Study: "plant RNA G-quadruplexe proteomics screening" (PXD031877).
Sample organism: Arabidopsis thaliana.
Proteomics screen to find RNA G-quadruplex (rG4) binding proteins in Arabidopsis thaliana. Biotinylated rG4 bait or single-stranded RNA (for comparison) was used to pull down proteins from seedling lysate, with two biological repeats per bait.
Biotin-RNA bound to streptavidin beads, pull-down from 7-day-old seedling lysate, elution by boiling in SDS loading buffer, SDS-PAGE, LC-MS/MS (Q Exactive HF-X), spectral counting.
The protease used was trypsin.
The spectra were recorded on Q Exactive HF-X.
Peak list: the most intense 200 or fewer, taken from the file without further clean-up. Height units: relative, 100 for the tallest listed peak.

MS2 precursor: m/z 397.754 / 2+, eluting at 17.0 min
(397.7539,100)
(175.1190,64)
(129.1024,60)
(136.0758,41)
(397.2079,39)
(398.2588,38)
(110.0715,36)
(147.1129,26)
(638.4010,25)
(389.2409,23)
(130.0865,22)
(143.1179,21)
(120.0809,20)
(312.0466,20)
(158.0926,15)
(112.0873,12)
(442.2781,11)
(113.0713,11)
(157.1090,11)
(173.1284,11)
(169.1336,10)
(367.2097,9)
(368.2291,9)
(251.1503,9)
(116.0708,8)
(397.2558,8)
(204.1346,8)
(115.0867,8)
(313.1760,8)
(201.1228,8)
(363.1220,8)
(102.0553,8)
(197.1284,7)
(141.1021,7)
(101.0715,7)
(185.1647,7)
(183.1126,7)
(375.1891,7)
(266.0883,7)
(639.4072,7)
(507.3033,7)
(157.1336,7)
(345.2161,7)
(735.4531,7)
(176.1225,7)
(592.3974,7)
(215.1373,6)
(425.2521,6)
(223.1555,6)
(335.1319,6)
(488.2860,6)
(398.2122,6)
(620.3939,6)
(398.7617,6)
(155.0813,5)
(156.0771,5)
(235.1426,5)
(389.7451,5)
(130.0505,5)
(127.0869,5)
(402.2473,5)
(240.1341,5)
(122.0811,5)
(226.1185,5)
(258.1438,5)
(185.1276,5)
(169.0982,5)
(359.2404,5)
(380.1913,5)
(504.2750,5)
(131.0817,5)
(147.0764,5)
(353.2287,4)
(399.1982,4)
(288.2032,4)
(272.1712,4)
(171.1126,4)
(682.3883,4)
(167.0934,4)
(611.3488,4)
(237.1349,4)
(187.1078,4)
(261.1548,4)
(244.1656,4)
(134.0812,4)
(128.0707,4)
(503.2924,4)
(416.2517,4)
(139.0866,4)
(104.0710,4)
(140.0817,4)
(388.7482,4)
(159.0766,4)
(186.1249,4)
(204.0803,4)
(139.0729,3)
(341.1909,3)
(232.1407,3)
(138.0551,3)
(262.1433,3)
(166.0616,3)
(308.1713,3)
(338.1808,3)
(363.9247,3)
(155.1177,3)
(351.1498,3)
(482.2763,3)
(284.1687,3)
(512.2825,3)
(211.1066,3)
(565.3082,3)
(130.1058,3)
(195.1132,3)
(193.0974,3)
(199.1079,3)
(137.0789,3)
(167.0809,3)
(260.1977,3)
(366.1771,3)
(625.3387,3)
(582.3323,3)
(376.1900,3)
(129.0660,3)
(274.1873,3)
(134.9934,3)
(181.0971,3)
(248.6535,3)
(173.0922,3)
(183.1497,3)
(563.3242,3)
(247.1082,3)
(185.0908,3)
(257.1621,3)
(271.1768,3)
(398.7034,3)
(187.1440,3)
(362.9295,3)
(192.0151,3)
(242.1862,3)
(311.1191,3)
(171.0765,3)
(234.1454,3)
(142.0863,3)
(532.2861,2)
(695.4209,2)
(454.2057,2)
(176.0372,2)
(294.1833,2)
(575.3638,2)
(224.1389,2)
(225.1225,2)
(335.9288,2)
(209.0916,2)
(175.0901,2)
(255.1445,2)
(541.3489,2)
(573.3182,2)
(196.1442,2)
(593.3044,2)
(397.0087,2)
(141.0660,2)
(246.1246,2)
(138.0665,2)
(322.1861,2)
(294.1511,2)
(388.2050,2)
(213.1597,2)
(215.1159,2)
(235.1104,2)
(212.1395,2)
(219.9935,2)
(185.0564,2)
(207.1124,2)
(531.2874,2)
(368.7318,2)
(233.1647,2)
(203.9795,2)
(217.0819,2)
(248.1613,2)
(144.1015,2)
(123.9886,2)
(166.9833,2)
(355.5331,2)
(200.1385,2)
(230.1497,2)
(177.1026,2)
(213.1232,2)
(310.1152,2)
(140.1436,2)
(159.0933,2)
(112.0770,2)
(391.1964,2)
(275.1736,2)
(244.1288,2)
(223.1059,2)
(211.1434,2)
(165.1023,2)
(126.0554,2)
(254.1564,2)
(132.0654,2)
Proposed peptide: RPVPGLR
Probability correct: 80%
Alternatives: none
Labelled peaks:
- 112.0873: immonium R-NH3
- 157.1090: y1-H2O
- 158.0926: y1-NH3
- 175.1190: y1
- 176.1225: y1 isotope
- 237.1349: b2-NH3
- 271.1768: y5 2+
- 288.2032: y2
- 294.1833: internal PVP
- 353.2287: b3
- 388.7482: p-H2O 2+
- 389.2409: p-NH3 2+
- 389.7451: p-NH3 2+ isotope
- 397.7539: p 2+
- 398.2588: p 2+ isotope
- 398.7617: p 2+ 2nd isotope
- 425.2521: y4-NH3
- 442.2781: y4
- 507.3033: b5
- 541.3489: y5
- 592.3974: a6
- 620.3939: b6
- 638.4010: y6
- 639.4072: y6 isotope